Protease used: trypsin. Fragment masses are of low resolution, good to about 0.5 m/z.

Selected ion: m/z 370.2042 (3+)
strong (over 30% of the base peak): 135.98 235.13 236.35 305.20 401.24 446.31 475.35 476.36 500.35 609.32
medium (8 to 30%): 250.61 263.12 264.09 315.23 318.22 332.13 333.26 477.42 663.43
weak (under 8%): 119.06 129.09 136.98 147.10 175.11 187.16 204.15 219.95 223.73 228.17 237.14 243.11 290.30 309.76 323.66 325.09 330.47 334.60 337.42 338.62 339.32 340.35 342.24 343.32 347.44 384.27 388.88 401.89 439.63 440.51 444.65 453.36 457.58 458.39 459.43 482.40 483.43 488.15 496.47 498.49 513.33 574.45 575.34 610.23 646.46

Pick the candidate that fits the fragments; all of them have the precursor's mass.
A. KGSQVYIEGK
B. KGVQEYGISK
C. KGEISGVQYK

A (KGSQVYIEGK).

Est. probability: 99%
Identified fragments:
135.98 → imm(Y)
147.10 → y1
187.16 → y2-NH3
204.15 → y2
250.61 → b5++
305.20 → y5++
315.23 → y3-H2O
332.13 → b6++
333.26 → y3
384.27 → b4-NH3
401.24 → b4
446.31 → y4
500.35 → b5
609.32 → y5
610.23 → y5 isotope
663.43 → b6